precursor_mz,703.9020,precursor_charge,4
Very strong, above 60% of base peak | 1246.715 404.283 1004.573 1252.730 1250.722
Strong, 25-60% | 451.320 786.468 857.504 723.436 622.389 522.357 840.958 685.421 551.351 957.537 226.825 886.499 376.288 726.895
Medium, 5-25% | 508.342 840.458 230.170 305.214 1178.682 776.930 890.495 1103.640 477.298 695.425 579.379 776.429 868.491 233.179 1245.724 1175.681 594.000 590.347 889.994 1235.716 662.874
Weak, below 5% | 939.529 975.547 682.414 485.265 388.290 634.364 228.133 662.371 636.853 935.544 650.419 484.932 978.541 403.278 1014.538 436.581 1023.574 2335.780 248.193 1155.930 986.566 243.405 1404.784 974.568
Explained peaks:
451.320  y1+ +K[+304.2071]
508.342  y2+ +G
579.379  y3+ +A
650.419  y4+ +A
935.544  y7+ +VAD
477.298  b3++ +[+304.2071]-SEK[+304.2071]
590.347  b5++ +PE
662.371  b7++ +SG
726.895  b8++ +E
776.429  b9++ +V
840.458  b10++ +Q
889.994  b11++ +V
939.529  b12++ +V
305.214  intact tag
662.874  b7++ 13C
776.930  b9++ 13C
840.958  b10++ 13C
Top hit: [+304.2071]-SEK[+304.2071]PESGEVQVVVADAAGK[+304.2071] - probable, 90%
Molecular formula: C104[13C]21H209N25[15N]6O40
Monoisotopic mass: 2811.5800 Da
Backbone bonds with an ion: 12 of 18
Neutral mass: 2811.579 Da
Order not fixed by the main ion series: S1-K3, P4-E5, S6-G7, V13-D15
Likely interfering peptide: [+304.2071]-VFATYAK[+304.2071] (2+), giving y2+ 522.357, b2+ 551.351, b3+ 622.389, y3+ 685.421, b4+ 723.436, y4+ 786.468, y5+ 857.504, b5+ 886.499, b6+ 957.537, y6+ 1004.573

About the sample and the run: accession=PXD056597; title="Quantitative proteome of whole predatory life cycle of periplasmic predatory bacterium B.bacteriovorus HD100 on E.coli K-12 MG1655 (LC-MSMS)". Source species: Bdellovibrio bacteriovorus HD100. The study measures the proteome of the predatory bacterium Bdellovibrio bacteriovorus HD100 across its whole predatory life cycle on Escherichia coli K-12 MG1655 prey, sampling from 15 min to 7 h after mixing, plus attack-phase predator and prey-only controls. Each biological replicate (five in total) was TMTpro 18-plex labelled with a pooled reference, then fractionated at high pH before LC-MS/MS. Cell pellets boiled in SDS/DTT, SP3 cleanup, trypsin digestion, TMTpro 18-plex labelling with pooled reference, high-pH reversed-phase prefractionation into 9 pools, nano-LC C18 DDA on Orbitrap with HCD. Proteolysis: trypsin. Data were collected on Orbitrap Fusion Lumos.